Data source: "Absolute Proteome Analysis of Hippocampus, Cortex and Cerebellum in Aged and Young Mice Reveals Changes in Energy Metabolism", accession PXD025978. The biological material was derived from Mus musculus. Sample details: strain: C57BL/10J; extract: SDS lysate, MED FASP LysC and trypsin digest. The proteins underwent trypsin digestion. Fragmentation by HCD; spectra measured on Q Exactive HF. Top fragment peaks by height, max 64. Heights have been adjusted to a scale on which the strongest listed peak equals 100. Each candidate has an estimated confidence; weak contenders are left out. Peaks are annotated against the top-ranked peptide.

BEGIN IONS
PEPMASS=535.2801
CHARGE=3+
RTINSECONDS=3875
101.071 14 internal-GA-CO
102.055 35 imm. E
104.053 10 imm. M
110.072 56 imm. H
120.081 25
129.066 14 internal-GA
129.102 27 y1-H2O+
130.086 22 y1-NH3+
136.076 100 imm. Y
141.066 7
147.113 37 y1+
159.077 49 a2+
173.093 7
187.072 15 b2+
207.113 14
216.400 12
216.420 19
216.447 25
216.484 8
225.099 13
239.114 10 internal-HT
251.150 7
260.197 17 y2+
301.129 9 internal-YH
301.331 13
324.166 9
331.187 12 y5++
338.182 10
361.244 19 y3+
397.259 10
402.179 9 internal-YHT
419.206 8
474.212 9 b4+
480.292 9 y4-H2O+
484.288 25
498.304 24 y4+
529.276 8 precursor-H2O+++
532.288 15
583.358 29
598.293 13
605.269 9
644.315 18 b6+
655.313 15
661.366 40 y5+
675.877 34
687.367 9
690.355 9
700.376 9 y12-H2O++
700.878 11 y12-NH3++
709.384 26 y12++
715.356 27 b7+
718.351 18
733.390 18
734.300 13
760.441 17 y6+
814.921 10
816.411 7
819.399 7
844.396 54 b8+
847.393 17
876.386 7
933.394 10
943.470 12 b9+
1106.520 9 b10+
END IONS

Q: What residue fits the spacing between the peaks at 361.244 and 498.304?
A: Subtraction gives 137.060, which matches the residue mass of histidine (H) (137.059).

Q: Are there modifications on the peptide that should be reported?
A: Modifications to report: none.

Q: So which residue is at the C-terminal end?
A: Lysine, i.e. K.

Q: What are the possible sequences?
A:
1. DAMRLGAEVYHTLK (confidence 99%)

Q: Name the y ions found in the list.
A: y1, y2, y3, y4, y5, y6 and y12.

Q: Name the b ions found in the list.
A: b2, b4, b6, b7, b8, b9 and b10.